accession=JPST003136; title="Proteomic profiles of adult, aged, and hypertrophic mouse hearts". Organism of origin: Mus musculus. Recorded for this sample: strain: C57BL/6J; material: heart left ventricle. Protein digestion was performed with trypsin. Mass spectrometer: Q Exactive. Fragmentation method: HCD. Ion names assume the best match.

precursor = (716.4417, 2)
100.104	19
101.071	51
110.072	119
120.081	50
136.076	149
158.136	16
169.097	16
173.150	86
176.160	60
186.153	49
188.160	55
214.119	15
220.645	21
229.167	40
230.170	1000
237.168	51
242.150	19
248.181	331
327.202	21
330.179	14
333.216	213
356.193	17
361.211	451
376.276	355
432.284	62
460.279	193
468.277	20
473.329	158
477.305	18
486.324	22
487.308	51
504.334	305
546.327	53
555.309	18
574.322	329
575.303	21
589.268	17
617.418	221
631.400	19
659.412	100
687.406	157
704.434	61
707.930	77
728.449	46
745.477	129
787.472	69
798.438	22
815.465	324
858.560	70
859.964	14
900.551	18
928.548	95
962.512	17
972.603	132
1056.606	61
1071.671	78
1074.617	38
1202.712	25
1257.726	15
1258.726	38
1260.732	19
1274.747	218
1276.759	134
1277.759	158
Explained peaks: 376.276 (y1 +K[TMT6plex]); 504.334 (y2 +Q); 617.418 (y3 +I); 745.477 (y4 +Q); 858.560 (y5 +L); 972.603 (y6 +N); 1071.671 (y7 +V); 361.211 (b1 +[TMT6plex]-M); 460.279 (b2 +V); 574.322 (b3 +N); 687.406 (b4 +L); 815.465 (b5 +Q); 928.548 (b6 +I); 1056.606 (b7 +Q); 486.324 (y2-H2O); 487.308 (y2-NH3); 728.449 (y4-NH3); 798.438 (b5-NH3); 333.216 (a1); 432.284 (a2); 546.327 (a3); 659.412 (a4); 787.472 (a5); 900.551 (a6); 707.930 (precursor-NH3^2); 214.119 (internal VN); 242.150 (internal LQ); 327.202 (internal VNL); 356.193 (internal NLQ); 101.071 (immonium Q); 230.170 (intact tag)
Best candidate: [TMT6plex]-MVNLQIQK[TMT6plex] [secure]
Calculated mass: 1430.8685 Da; Mass error: +0.2 ppm; Share of listed intensity explained: 70%; Protein match: CDGSH iron-sulfur domain-containing protein 1 (Cisd1, Q91WS0); Protein positions: 44-51; Taxon: Mus musculus; Neutral mass: 1430.869 Da